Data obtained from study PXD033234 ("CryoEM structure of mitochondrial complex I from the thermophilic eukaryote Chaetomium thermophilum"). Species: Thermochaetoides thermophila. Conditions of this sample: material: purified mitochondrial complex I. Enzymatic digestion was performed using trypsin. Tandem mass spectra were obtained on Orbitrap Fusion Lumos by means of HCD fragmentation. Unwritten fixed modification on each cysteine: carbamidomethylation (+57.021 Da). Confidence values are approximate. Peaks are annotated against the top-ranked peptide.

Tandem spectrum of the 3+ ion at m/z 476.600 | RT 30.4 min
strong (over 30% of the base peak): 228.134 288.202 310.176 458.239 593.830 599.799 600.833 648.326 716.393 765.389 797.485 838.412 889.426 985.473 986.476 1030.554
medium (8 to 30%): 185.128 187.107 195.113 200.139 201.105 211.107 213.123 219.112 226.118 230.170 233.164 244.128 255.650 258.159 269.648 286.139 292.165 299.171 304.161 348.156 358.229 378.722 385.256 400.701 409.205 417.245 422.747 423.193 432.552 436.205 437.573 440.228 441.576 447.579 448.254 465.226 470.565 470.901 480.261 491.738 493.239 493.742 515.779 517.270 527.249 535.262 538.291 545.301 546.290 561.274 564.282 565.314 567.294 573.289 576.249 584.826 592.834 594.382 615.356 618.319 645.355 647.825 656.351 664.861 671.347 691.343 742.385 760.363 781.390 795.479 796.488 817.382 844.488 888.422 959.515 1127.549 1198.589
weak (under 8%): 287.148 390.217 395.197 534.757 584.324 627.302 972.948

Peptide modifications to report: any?
Modifications to report: none.

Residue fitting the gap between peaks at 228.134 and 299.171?
A gap of 71.037 fits alanine (A), residue mass 71.037.

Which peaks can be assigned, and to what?
y2 +LR 288.202
y3 +E 417.245
y4 +E 546.290
y5 +V 645.355
y6 +A 716.393
y7 +K 844.488
y7²⁺ 422.747
y8 +D 959.515
y8²⁺ 480.261
y9 +A 1030.554
y9²⁺ 515.779
y10²⁺ +V 565.314
y11²⁺ +A 600.833
y12²⁺ +Q 664.861
b2 +VQ 228.134
b3 +A 299.171
y12-NH3²⁺ 656.351
b2-NH3 211.107
a2 200.139
internal VAD 286.139

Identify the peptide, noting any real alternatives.
VQAVADKAVEELR (confidence 0.99)

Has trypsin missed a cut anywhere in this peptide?
The missed-cleavage count is 1, with no cut after K7.

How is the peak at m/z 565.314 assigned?
That peak, m/z 565.314, is y10²⁺: the last 10 residues (VADKAVEELR), charge 2+.

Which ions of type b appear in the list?
b2 and b3.